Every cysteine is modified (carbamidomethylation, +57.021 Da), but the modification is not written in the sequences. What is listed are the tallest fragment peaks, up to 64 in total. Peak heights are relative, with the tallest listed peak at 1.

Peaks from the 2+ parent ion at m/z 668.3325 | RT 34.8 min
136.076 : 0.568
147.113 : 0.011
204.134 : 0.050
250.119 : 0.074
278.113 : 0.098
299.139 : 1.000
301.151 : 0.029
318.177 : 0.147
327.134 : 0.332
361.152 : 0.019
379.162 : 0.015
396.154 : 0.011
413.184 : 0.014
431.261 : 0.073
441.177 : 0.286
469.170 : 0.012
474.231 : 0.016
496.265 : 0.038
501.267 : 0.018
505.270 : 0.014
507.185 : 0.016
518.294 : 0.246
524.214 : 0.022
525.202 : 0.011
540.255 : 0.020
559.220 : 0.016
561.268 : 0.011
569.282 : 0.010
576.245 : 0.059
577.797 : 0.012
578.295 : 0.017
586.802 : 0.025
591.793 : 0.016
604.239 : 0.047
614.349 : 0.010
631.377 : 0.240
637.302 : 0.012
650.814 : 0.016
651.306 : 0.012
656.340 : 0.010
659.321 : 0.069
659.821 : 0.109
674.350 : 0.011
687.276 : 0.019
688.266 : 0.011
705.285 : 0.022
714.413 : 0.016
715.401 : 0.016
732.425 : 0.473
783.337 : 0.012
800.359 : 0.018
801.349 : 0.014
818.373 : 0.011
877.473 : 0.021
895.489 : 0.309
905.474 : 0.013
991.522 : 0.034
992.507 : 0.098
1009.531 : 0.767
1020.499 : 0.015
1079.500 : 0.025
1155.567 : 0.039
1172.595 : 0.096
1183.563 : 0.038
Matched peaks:
  136.076 imm(Y)
  147.113 y1
  204.134 y2
  250.119 internal-YN-28
  278.113 internal-YN
  299.139 a2
  301.151 y3-17
  318.177 y3
  327.134 b2
  361.152 internal-NYT-18
  379.162 internal-NYT
  413.184 a3
  431.261 y4
  441.177 b3
  496.265 y9-18^2
  501.267 y5-17
  505.270 y9^2
  518.294 y5
  576.245 a4
  577.797 y10-18^2
  578.295 y10-18^2 M+1
  586.802 y10^2
  604.239 b4
  614.349 y6-17
  631.377 y6
  659.321 p-18^2
  659.821 p-17^2
  687.276 b5-18
  688.266 b5-17
  705.285 b5
  714.413 y7-18
  715.401 y7-17
  732.425 y7
  800.359 b6-18
  801.349 b6-17
  818.373 b6
  877.473 y8-18
  895.489 y8
  991.522 y9-18
  992.507 y9-17
  1009.531 y9
  1155.567 y10-17
  1172.595 y10
Leading candidate: YYNYTLSINGK - very strong, 99%
PTMs: none
Elemental formula: C62H90N14O19
Calculated mass: 1334.6507 Da

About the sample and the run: For these spectra the fragmentation method was HCD. The peptides are synthetic standards.